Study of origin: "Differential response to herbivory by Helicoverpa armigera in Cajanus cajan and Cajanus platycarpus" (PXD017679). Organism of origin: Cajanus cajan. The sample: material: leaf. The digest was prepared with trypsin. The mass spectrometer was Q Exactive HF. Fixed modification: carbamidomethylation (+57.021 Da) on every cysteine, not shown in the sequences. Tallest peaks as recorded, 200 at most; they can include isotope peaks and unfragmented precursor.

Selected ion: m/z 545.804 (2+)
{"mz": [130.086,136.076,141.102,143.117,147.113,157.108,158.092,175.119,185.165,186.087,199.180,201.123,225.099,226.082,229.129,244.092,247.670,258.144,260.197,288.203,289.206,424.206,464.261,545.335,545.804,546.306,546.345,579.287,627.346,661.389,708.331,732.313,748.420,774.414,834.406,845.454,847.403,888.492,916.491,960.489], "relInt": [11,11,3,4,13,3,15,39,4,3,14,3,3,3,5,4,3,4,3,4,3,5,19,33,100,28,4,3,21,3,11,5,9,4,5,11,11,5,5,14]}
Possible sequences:
  IIREDFAAR - 99%
Modified residues: none
Molecular formula: C48H79N15O14
Source protein: ABC-type xenobiotic transporter (KK1_006871, A0A151U4F1)
Position in protein: 1378-1386
Order not fixed by the main ion series: I1-R3
Ion assignments:
p++: 545.804
y1: 175.119
p++ isotope: 546.306
b5: 627.346
y4: 464.261
y1-NH3: 158.092
a2: 199.180
y8-NH3: 960.489
y7-NH3: 847.403
b7: 845.454
y6: 708.331
y2-NH3: 229.129
b8: 916.491
a8: 888.492
y7-NH3++: 424.206
b6: 774.414
y5: 579.287
y1-H2O: 157.108